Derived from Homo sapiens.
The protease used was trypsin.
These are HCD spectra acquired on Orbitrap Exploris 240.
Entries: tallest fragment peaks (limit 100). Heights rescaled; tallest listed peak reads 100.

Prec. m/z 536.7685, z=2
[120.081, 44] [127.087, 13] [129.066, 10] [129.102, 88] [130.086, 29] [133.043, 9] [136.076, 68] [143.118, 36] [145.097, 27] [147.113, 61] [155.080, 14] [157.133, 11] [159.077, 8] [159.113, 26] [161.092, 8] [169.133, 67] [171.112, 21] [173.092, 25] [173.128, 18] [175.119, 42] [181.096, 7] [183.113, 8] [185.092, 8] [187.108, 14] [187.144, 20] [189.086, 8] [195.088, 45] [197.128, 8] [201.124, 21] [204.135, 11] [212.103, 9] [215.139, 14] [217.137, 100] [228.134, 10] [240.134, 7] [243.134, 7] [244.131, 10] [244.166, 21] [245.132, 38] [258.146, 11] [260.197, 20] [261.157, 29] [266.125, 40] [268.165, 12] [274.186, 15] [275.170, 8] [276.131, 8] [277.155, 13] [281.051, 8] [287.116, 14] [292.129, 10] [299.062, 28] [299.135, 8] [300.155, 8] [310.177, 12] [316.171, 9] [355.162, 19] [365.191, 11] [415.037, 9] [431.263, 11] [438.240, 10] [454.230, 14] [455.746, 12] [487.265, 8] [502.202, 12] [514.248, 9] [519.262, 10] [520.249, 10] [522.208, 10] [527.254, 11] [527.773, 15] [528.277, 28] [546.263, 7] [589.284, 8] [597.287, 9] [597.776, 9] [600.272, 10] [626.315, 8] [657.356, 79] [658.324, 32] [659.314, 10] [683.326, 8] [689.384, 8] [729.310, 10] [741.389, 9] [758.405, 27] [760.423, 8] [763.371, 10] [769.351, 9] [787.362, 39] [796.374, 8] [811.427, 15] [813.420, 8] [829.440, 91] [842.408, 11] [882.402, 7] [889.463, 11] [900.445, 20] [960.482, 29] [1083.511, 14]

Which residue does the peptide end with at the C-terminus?
Lysine, K.

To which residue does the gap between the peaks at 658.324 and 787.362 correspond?
The separation is 129.038, consistent with glutamate (E) at residue mass 129.043.

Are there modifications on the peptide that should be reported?
No, there is none to report.

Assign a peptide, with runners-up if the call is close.
* ATIEGYYQK, 99%

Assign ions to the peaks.
* 147.113 = y1
* 275.170 = y2
* 658.324 = y5
* 787.362 = y6
* 900.445 = y7
* 173.092 = b2
* 129.102 = y1-18
* 130.086 = y1-17
* 258.146 = y2-17
* 769.351 = y6-18
* 155.080 = b2-18
* 268.165 = b3-18
* 454.230 = b5-18
* 145.097 = a2
* 300.155 = IEG internal
* 136.076 = Y immonium
Apparently also in the isolation window: IMATPEQVGK (2+), giving y2 204.135, b2 245.132, b3 316.171, y4 431.263, y6 657.356, y7 758.405, y8 829.440, y9 960.482